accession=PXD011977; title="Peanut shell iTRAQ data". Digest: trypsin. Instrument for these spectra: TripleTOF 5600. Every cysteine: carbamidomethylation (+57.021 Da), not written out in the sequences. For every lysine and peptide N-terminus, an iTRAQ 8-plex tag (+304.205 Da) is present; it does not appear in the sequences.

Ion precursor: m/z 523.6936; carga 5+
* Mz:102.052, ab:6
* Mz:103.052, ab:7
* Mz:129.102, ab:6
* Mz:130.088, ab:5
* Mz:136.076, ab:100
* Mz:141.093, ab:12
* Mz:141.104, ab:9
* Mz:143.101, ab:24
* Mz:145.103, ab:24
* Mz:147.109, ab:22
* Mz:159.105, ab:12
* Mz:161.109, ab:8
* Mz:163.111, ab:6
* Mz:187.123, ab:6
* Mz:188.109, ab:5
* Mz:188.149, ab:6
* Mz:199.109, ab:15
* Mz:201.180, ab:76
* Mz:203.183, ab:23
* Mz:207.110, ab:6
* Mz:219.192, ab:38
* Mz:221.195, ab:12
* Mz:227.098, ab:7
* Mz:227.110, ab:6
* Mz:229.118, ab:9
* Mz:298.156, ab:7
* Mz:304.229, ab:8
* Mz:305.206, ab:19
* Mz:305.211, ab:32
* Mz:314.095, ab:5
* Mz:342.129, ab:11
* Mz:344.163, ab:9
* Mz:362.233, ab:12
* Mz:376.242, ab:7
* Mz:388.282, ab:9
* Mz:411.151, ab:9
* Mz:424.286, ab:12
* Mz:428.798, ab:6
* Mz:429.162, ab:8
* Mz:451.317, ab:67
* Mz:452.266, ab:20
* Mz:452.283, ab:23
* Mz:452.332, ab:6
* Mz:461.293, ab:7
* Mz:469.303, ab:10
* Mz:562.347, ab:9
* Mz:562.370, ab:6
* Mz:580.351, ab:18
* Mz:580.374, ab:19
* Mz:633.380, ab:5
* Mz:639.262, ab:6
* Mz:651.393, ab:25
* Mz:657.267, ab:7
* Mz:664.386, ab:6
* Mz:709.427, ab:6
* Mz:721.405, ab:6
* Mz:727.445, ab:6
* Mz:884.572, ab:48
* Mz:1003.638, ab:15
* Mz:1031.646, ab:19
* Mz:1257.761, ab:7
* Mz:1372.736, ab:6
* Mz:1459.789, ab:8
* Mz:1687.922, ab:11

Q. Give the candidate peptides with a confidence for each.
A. {"FKFPEN(deam)SVELYAEK": 0.90}

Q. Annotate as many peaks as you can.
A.
136.08 → Imm-Y
305.21 → tag ion
342.13 → internal PEN(deam)
424.29 → a1
429.16 → internal PEN(deam)S
451.32 → y1
452.28 → b1
562.35 → y2-H2O
580.35 → y2
633.38 → y3-H2O
651.39 → y3
657.27 → internal PEN(deam)SVE
721.41 → b7-H2O++
884.57 → b2
1003.64 → a3
1031.65 → b3
1257.76 → b5
1459.79 → b7
1687.92 → b9

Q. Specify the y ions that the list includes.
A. y1, y2 and y3.

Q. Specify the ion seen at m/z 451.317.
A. The peak at m/z 451.317 comes from y1, that is, the last residue (K), charge 1+.

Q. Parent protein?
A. KH type-2 domain-containing protein (Ahy_A03g013881, A0A445DWK8), residues 77 to 90.

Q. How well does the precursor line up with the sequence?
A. Referenced to the computed m/z of 523.6964, the error is -5.4 ppm.